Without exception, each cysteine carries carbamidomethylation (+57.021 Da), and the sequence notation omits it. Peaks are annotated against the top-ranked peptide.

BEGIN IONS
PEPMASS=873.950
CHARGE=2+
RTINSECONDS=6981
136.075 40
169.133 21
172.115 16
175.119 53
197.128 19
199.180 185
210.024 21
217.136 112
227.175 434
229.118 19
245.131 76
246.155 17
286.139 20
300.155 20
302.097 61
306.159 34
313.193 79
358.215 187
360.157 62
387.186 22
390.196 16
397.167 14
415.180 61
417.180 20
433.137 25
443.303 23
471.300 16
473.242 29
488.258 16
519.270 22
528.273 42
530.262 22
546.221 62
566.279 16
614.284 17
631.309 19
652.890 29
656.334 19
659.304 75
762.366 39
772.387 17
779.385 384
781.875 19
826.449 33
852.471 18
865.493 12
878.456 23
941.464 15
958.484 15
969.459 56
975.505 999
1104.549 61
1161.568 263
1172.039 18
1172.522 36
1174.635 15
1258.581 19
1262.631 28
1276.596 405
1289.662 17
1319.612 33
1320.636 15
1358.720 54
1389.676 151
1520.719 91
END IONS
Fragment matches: y(1) +R = 175.119; y(2) +A = 246.155; y(4) +CL = 519.270; y(6) +PY = 779.385; y(7) +V = 878.456; y(8) +P = 975.505; y(8)²⁺ = 488.258; y(9) +E = 1104.549; y(10) +G = 1161.568; y(11) +D = 1276.596; y(12) +I = 1389.676; y(13) +M = 1520.719; b(2) +IL = 227.175; b(3) +M = 358.215; b(4) +I = 471.300; b(7) +DGE = 772.387; y(8)-NH3 = 958.484; y(11)-H2O = 1258.581; a(2) = 199.180; a(4) = 443.303; int. PV-CO = 169.133; int. PV = 197.128; int. LM-CO = 217.136; int. ID = 229.118; int. LM = 245.131; int. IDG = 286.139; int. DGE = 302.097; int. MID = 360.157; int. IDGE = 415.180; int. MIDG = 417.180; int. LMID = 473.242; immonium Y = 136.075
ID: ILMIDGEPVPYCLAR
Certainty: 99%
Lower-ranked matches: none
Modifications: only the fixed ones | Elemental formula: C78H127N19O22S2 | Monoisotopic mass: 1745.8844 Da | Share of listed intensity explained: 80% | Backbone bonds with an ion: 11 of 14 | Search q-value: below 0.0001 | Organism: Pseudomonas aeruginosa

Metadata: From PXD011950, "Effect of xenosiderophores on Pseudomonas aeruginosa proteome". Sample source (organism): Pseudomonas aeruginosa PAO1. The protease used was trypsin. Mass spectrometer: Q Exactive.